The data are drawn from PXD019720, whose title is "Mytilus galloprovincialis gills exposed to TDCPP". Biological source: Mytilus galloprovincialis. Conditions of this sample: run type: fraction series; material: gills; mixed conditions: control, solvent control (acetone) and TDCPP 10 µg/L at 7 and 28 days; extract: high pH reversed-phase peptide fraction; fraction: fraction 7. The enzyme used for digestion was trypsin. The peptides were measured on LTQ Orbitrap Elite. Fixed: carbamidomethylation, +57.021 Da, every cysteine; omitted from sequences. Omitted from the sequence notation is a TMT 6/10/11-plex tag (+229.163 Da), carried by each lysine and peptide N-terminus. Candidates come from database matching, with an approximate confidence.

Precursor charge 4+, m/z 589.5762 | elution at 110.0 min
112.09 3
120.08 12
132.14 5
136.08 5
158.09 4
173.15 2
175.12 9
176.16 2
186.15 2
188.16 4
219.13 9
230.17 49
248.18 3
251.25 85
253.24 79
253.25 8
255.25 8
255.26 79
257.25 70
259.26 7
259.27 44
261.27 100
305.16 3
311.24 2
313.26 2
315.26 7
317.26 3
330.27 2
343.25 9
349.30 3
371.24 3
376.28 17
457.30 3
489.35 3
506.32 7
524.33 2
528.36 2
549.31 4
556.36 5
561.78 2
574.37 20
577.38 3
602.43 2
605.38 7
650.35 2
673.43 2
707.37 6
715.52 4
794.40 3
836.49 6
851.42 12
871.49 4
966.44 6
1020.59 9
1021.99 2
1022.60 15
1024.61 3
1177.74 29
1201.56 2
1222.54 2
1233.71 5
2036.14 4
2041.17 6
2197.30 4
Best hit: KAFLEADRDGSGTLNFR
Match probability: 0.90
Elemental formula: C98[13C]8H169N27[15N]2O31; Monoisotopic mass: 2354.2748 Da; Mass error: +0.4 ppm; Explained intensity: 9%; Cleavages seen: 9 of 16; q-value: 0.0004; Residues whose order the peaks leave open: K1-E5, A6-D7, L14-F16
Ions assigned: {"imm(R-NH3)": 112.09, "imm(F)": 120.08, "y_1-NH3": 158.09, "y_1": 175.12, "y_2-NH3": 305.16, "b_5++": 524.33, "y_4": 549.31, "y_10++": 561.78, "y_5": 650.35, "y_6": 707.37, "y_7": 794.40, "y_8": 851.42, "y_9": 966.44, "b_7": 1233.71}